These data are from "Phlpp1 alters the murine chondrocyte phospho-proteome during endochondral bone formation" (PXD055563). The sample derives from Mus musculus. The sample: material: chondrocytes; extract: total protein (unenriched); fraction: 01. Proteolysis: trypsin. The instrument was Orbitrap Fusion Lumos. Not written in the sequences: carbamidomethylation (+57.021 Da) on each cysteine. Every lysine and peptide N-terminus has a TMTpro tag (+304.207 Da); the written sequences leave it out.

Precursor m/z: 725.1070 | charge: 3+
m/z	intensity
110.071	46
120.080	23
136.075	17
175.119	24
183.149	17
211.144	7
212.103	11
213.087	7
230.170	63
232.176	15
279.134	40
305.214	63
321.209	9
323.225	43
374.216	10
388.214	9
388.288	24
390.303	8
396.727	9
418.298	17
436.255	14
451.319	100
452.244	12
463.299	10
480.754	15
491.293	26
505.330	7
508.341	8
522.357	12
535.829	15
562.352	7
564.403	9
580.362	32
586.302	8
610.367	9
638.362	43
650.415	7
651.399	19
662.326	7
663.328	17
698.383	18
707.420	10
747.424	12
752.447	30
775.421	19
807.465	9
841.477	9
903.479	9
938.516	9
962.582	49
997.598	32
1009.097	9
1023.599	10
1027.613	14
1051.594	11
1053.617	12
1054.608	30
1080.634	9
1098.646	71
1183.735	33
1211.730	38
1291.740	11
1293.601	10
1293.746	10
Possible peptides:
* MKETIPLTAEK	99%
Modified residues: only the fixed ones | Theoretical neutral mass: 2172.3010 Da | Precursor error: -0.8 ppm | Cleavages seen: 8 of 10 | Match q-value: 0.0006 | Source protein: G1/S-specific cyclin-D1 (Ccnd1, P25322) | Location: 113-123 | Measured neutral mass: 2172.299 Da
Explained peaks:
m/z 451.319: y1
m/z 1098.646: b4
m/z 305.214: tag ion
m/z 962.582: y6
m/z 1211.730: b5
m/z 1183.735: a5
m/z 997.598: b3
m/z 580.362: y2
m/z 752.447: y4
m/z 651.399: y3
m/z 436.255: b1
m/z 1080.634: b4-H2O
m/z 562.352: y2-H2O